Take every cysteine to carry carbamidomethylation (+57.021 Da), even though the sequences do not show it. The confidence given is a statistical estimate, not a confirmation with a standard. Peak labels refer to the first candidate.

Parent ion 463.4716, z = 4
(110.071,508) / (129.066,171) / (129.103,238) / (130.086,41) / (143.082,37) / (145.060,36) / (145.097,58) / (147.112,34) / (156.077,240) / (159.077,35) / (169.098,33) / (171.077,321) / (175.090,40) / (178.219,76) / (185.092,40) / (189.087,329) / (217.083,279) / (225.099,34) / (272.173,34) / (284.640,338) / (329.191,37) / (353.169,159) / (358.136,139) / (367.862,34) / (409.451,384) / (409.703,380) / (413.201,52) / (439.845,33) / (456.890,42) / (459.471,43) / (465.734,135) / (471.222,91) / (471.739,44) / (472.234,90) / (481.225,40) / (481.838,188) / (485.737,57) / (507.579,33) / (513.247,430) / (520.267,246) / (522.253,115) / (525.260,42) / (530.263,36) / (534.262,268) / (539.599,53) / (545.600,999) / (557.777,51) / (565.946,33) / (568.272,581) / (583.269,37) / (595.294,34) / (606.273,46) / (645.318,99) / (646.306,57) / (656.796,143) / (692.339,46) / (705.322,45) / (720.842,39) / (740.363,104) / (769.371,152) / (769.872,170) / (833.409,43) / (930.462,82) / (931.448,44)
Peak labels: 110.071 [H immonium] | 156.077 [y1] | 189.087 [a2] | 217.083 [b2] | 284.640 [y5^2+] | 353.169 [y6^2+] | 358.136 [y3] | 409.451 [y14^4+] | 409.703 [y14^4+ M+1] | 413.201 [internal PISD] | 471.222 [y4] | 513.247 [y13^3+] | 522.253 [b5-17] | 545.600 [y14^3+] | 568.272 [y5] | 595.294 [internal PKTHM] | 606.273 [y10^2+] | 656.796 [y11^2+] | 705.322 [y6] | 720.842 [y12^2+] | 769.371 [y13^2+] | 769.872 [y13^2+ M+1]
Hits:
- TDPPKTHMTHHPISDH, probability 99%
Modified residues: none; Monoisotopic mass: 1849.8530 Da; Bonds covered: 10 of 15; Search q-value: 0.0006; Measured neutral mass: 1849.857 Da; Cleavage: one end was not made by the enzyme

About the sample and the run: Recorded for this sample: run type: standard; material: synthetic tryptic peptide pool. Mass spectrometer Orbitrap Fusion ETD, fragmentation HCD. The sample consists of synthetic peptides.